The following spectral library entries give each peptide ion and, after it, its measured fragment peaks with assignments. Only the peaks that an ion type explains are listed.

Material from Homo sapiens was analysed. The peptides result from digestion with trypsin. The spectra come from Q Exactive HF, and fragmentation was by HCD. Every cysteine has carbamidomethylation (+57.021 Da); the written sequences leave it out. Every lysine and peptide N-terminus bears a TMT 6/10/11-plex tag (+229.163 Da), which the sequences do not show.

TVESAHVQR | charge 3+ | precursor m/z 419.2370
BEGIN PEAKS
(110.072, 1.000) Imm-H
(112.087, 0.062) Imm-R-NH3
(158.092, 0.071) y(1)-NH3
(175.119, 0.333) y(1)
(209.103, 0.029) int(AH)
(209.140, 0.098) int(HV-CO)
(228.134, 0.047) int(VQ)
(230.170, 0.323) cleaved tag
(237.135, 0.084) int(HV)
(270.156, 0.128) y(4) 2+
(286.151, 0.097) y(2)-NH3
(296.135, 0.044) int(SAH)
(303.177, 0.155) y(2)
(303.223, 0.069) a(1)
(331.218, 0.277) b(1)
(385.219, 0.036) y(3)-NH3
(402.246, 0.381) y(3)
(402.291, 0.071) a(2)
(412.275, 0.023) b(2)-H2O
(430.286, 0.266) b(2)
(522.278, 0.028) y(4)-NH3
(531.334, 0.076) a(3)
(539.305, 0.186) y(4)
(559.329, 0.297) b(3)
(610.341, 0.070) y(5)
(618.366, 0.085) a(4)
(628.351, 0.135) b(4)-H2O
(646.361, 0.276) b(4)
(689.403, 0.090) a(5)
(697.374, 0.066) y(6)
(699.387, 0.035) b(5)-H2O
(717.398, 0.114) b(5)
(826.416, 0.033) y(7)
END PEAKS
Assignment confidence: 0.99

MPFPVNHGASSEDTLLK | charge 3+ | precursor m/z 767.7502
BEGIN PEAKS
(110.072, 1.000) Imm-H
(167.093, 0.040) int(HG-CO)
(169.134, 0.121) int(PV-CO)
(195.088, 0.134) int(HG)
(197.129, 0.069) int(PV)
(217.082, 0.030) int(SE)
(217.134, 0.070) int(PF-CO)
(224.114, 0.076) int(NH-CO)
(230.170, 0.963) cleaved tag
(245.129, 0.091) int(PF)
(252.109, 0.113) int(NH)
(266.125, 0.039) int(HGA)
(309.130, 0.073) int(NHG)
(311.171, 0.222) int(PVN)
(333.216, 0.296) a(1)
(361.211, 0.675) b(1)
(376.276, 0.567) y(1)
(380.167, 0.030) int(NHGA)
(441.249, 0.031) int(PFPV)
(458.263, 0.107) b(2)
(489.360, 0.390) y(2)
(518.267, 0.045) b(7)-NH3 2+
(526.781, 0.077) b(7) 2+
(546.778, 0.100) b(8)-NH3 2+
(555.292, 0.186) b(8) 2+
(577.337, 0.196) a(3)
(590.810, 0.043) b(9) 2+
(602.444, 0.158) y(3)
(605.332, 0.885) b(3)
(702.385, 0.049) b(4)
(703.492, 0.274) y(4)
(773.458, 0.172) a(5)
(799.878, 0.031) b(13) 2+
(801.453, 0.254) b(5)
(818.518, 0.121) y(5)
(887.501, 0.074) a(6)
(915.496, 0.523) b(6)
(947.560, 0.064) y(6)
(1034.594, 0.082) y(7)
(1121.625, 0.118) y(8)
(1192.663, 0.058) y(9)
(1249.684, 0.122) y(10)
END PEAKS
Assignment confidence: 0.99

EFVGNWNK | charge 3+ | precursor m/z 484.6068
BEGIN PEAKS
(120.081, 0.294) Imm-F
(159.092, 0.876) Imm-W
(230.170, 1.000) cleaved tag
(331.218, 0.112) a(1)
(359.212, 0.566) b(1)
(376.276, 0.577) y(1)
(473.292, 0.179) y(2)-NH3
(478.286, 0.201) a(2)
(490.318, 0.540) y(2)
(506.281, 0.694) b(2)
(577.355, 0.115) a(3)
(605.349, 0.237) b(3)
(662.371, 0.307) b(4)
(676.399, 0.062) y(3)
(748.418, 0.107) a(5)
(776.413, 0.218) b(5)
END PEAKS
Assignment confidence: 0.99

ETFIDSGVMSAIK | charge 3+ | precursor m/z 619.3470
BEGIN PEAKS
(120.081, 0.121) Imm-F
(159.076, 0.031) int(SA)
(191.085, 0.038) int(MS-CO)
(201.069, 0.097) int(MS-H2O)
(219.080, 0.041) int(MS)
(229.118, 0.065) int(ID)
(230.170, 0.398) cleaved tag
(272.106, 0.099) int(MSA-H2O)
(290.117, 0.031) int(MSA)
(331.217, 0.042) a(1)
(359.213, 0.160) b(1)
(376.276, 1.000) y(1)
(432.266, 0.047) a(2)
(442.250, 0.032) b(2)-H2O
(460.260, 0.301) b(2)
(489.360, 0.819) y(2)
(560.397, 0.344) y(3)
(579.334, 0.158) a(3)
(589.318, 0.069) b(3)-H2O
(607.329, 0.935) b(3)
(629.418, 0.035) y(4)-H2O
(647.429, 0.564) y(4)
(692.418, 0.067) a(4)
(720.413, 0.391) b(4)
(760.458, 0.037) y(5)-H2O
(778.470, 0.221) y(5)
(817.429, 0.028) b(5)-H2O
(835.440, 0.561) b(5)
(894.478, 0.028) a(6)
(904.461, 0.062) b(6)-H2O
(922.472, 0.257) b(6)
(951.499, 0.075) a(7)
(961.483, 0.257) b(7)-H2O
(979.494, 0.927) b(7)
(1050.568, 0.098) a(8)
(1078.562, 0.127) b(8)
END PEAKS
Assignment confidence: 0.99

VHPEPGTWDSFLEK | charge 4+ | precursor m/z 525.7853
BEGIN PEAKS
(110.072, 0.068) Imm-H
(120.081, 1.000) Imm-F
(155.081, 0.087) int(PG)
(159.092, 0.260) Imm-W
(199.108, 0.040) int(PE-CO)
(227.102, 0.054) int(PE)
(230.170, 0.422) cleaved tag
(235.119, 0.039) int(HP)
(238.119, 0.133) int(PGT-H2O)
(256.129, 0.118) int(PGT)
(301.243, 0.085) a(1)
(329.238, 0.270) b(1)
(346.151, 0.046) int(HPE-H2O)
(346.700, 0.147) b(4) 2+
(364.161, 0.044) int(HPE)
(376.276, 0.796) y(1)
(423.737, 0.044) b(6) 2+
(438.302, 0.100) a(2)
(465.255, 0.091) b(7)-H2O 2+
(466.298, 0.630) b(2)
(487.309, 0.127) y(2)-H2O
(505.318, 0.649) y(2)
(557.235, 0.112) int(PGTWD)
(563.350, 0.034) b(3)
(600.397, 0.040) y(3)-H2O
(618.402, 0.307) y(3)
(624.815, 0.040) b(9) 2+
(659.324, 0.044) b(10)-H2O 2+
(664.398, 0.166) a(4)
(692.393, 0.575) b(4)
(846.467, 0.040) b(6)
(929.504, 0.062) b(7)-H2O
END PEAKS
Assignment confidence: 0.99